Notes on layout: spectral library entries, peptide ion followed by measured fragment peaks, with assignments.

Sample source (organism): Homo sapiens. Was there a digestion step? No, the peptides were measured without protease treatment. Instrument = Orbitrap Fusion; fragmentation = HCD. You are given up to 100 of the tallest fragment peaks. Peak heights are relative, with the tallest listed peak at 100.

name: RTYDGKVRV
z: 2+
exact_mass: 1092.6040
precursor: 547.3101
|m/z|Int.|annotation|
|---:|---:|---:|
|84.044|12||
|84.081|11|imm K-NH3|
|86.096|17||
|101.071|25||
|112.087|6|imm R-NH3|
|115.086|6||
|129.102|21||
|136.076|2|imm Y|
|140.082|3||
|142.123|4||
|143.118|5||
|157.108|5||
|158.092|2||
|169.133|3||
|171.113|3||
|173.480|4||
|175.119|10||
|181.061|3||
|186.124|4||
|187.144|100||
|201.123|3||
|213.135|7||
|215.139|22||
|226.082|3||
|237.124|3||
|241.130|5|b2-NH3|
|244.093|4||
|244.129|2||
|257.161|4|y2-NH3|
|262.086|2||
|265.122|5||
|274.188|3|y2|
|337.151|2||
|343.198|4||
|354.178|4||
|372.188|4||
|379.166|3||
|399.195|2||
|414.716|2||
|421.221|2|b3|
|430.701|5||
|431.197|3||
|439.706|11||
|442.279|3||
|447.234|3||
|459.304|16||
|464.261|4||
|465.209|2||
|479.722|6||
|480.258|3|b8-NH3++|
|480.751|3||
|483.220|2||
|488.232|13||
|488.771|9|b8++|
|489.264|16||
|497.776|68||
|507.224|2||
|514.773|10||
|517.789|3||
|519.221|8|b4-NH3|
|524.792|5||
|529.254|3||
|536.247|28|b4|
|537.767|4||
|538.262|10||
|538.305|6|precursor-H2O++|
|538.799|26|precursor-NH3++|
|541.346|3|y5-NH3|
|558.373|24|y5|
|574.331|3||
|593.269|7|b5|
|597.264|3||
|610.296|4||
|633.267|2||
|635.319|5||
|669.324|2||
|680.302|5||
|697.326|3||
|704.337|5|b6-NH3|
|714.379|4||
|721.363|7|b6|
|737.395|4||
|744.297|2||
|750.346|14||
|761.323|3||
|780.355|3||
|792.436|4|a7|
|796.396|2||
|797.382|5||
|814.405|4||
|820.434|4|b7|
|828.420|6||
|836.460|4|y7|
|838.444|3||
|844.356|3||
|860.393|6||
|861.381|14||
|878.404|27||
|937.512|5|y8|
|1034.566|3||
Confidence: secure, 99%

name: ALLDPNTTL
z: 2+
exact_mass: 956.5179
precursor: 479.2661
|m/z|Int.|annotation|
|---:|---:|---:|
|84.044|6||
|84.081|4||
|86.096|100|imm L/I|
|87.055|4|imm N|
|101.071|4||
|115.087|2||
|118.086|6||
|129.102|5||
|132.102|32|y1|
|143.118|7||
|157.097|1||
|157.134|53|a2|
|167.082|2||
|171.113|2||
|173.129|9||
|175.108|1|int(TT-CO)|
|184.108|2|int(PN-CO)|
|185.092|4|int(DP-CO)|
|185.129|36|b2|
|187.144|2||
|189.124|12||
|197.129|2||
|198.088|2|int(NT-H2O)|
|199.108|2||
|199.181|8|int(LL-CO)|
|200.103|2||
|201.087|2||
|201.124|7|int(LD-CO)|
|203.103|2|int(TT)|
|212.103|15|int(PN)|
|213.088|1|int(DP)|
|215.139|3|y2-H2O|
|216.098|3|int(NT)|
|227.103|3||
|227.176|4|int(LL)|
|229.119|2|int(LD)|
|233.150|14|y2|
|295.141|11|int(PNT-H2O)|
|298.177|2||
|298.213|5|b3|
|300.156|1||
|313.151|7|int(PNT)|
|327.131|2|int(DPN)|
|328.133|2||
|342.130|6||
|342.203|3|int(LLD)|
|351.167|2||
|354.190|1||
|355.072|2||
|368.194|1||
|378.178|2||
|384.717|1||
|386.203|2||
|396.188|3||
|399.722|1||
|400.119|2||
|404.715|14||
|410.168|2||
|413.240|11|b4|
|413.720|4||
|414.198|2|int(PNTT)|
|420.187|3||
|420.235|2||
|448.246|2|y4|
|461.256|4||
|470.262|6|precursor-H2O++|
|472.152|3||
|482.309|2||
|499.187|2||
|509.273|2||
|511.216|2||
|516.177|2||
|523.252|1||
|527.283|5|y5-H2O|
|528.270|2|y5-NH3|
|542.259|1||
|545.294|17|y5|
|584.277|2||
|604.844|3||
|606.289|2||
|624.298|4||
|624.341|2|b6|
|642.310|5|y6-H2O|
|655.341|3||
|660.321|5|y6|
|661.332|2||
|668.468|2||
|707.372|5|b7-H2O|
|725.383|11|b7|
|737.383|3||
|739.505|2||
|755.392|4|y7-H2O|
|756.499|2||
|768.406|3||
|772.393|4||
|773.402|8|y7|
|787.503|2||
|808.419|5|b8-H2O|
|826.430|18|b8|
|840.468|1||
Confidence: secure, 99%

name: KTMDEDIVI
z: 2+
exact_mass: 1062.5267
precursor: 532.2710
|m/z|Int.|annotation|
|---:|---:|---:|
|84.044|5|imm E-H2O|
|84.081|19|imm K-NH3|
|86.096|100|imm L/I|
|87.055|3||
|88.039|3|imm D|
|90.055|2||
|92.596|2||
|101.071|3||
|102.055|4|imm E|
|103.603|2||
|104.053|2|imm M|
|110.071|9||
|118.086|3||
|120.081|14||
|129.102|18||
|132.077|2||
|132.102|52|y1|
|136.076|22||
|143.081|4||
|143.118|7||
|155.082|2||
|157.134|19||
|159.092|4||
|171.113|2||
|173.128|5||
|173.484|7||
|177.087|3||
|185.129|9||
|185.165|3||
|187.144|5||
|191.085|3||
|200.140|3||
|201.123|3|int(DI-CO)|
|203.139|4||
|205.100|2|int(TM-CO)|
|215.139|2||
|216.098|2||
|219.134|3||
|225.098|4||
|226.083|2||
|229.118|2|int(DI)|
|231.170|15|y2|
|233.094|2|int(TM)|
|242.150|2||
|243.109|5||
|243.134|3||
|245.077|2|int(DE)|
|247.075|2|int(MD)|
|249.160|2||
|287.118|6||
|322.188|2||
|360.104|4|int(DED)|
|374.150|6||
|393.141|2||
|403.191|2||
|417.190|4|b7++|
|431.227|2||
|440.188|6||
|466.724|15|b8++|
|473.771|3||
|476.217|3|b4|
|487.234|3||
|487.770|4||
|491.145|3|int(MDED)|
|500.236|2||
|514.286|19||
|523.269|2|precursor-H2O++|
|523.787|3||
|564.249|2||
|602.261|4||
|604.229|2||
|605.260|4|b5|
|617.308|2||
|642.323|3||
|676.368|8||
|691.341|2||
|698.383|2||
|702.276|4|b6-H2O|
|704.373|2||
|716.303|9||
|720.287|23|b6|
|730.392|2||
|734.384|2||
|780.389|3||
|805.376|5|a7|
|815.361|6|b7-H2O|
|817.420|3||
|823.436|3||
|833.371|67|b7|
|833.447|3||
|845.453|4||
|850.477|3||
|861.445|8||
|879.366|19||
|887.402|2||
|893.473|5||
|904.445|2|a8|
|914.431|4|b8-H2O|
|932.440|65|b8|
|974.533|2||
Confidence: secure, 98%